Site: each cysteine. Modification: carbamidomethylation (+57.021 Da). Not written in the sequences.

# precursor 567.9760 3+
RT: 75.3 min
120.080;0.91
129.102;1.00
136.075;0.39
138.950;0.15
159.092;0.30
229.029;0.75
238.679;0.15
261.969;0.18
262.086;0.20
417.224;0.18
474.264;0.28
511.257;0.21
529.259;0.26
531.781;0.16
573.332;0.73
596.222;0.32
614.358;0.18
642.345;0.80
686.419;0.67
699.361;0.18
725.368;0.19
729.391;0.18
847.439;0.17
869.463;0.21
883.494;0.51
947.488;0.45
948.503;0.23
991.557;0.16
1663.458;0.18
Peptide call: KTDPSILGGM(+15.99)IVRIGE (90%)
Calculated monoisotopic mass: 1700.9131 Da; Precursor mass error: -4.1 ppm; Cleavages seen: 7 of 15; Protein's organism: Homo sapiens; Order taken from the database: K1-S5, R13-E16
Peak labels: 262.086: internal-GGM(+15.99), 417.224: y7 2+, 474.264: y4, 511.257: b5-H2O, 529.259: b5, 573.332: y5, 642.345: b6, 686.419: y6, 869.463: b9, 883.494: y9-CH4SO, 947.488: y9

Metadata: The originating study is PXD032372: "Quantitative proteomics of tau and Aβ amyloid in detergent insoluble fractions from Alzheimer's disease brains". The material is from Homo sapiens. Sarkosyl-insoluble pellets from frontal cortex of Alzheimer's disease brains were analysed by quantitative proteomics to measure amyloid-beta and tau peptides and their modifications. All runs are from AD brains; there is no control group. Recorded for this sample: material: frontal cortex; clinical group: Alzheimer's disease. The enzyme used for digestion was Lys-N. Instrument: Orbitrap Eclipse, HCD.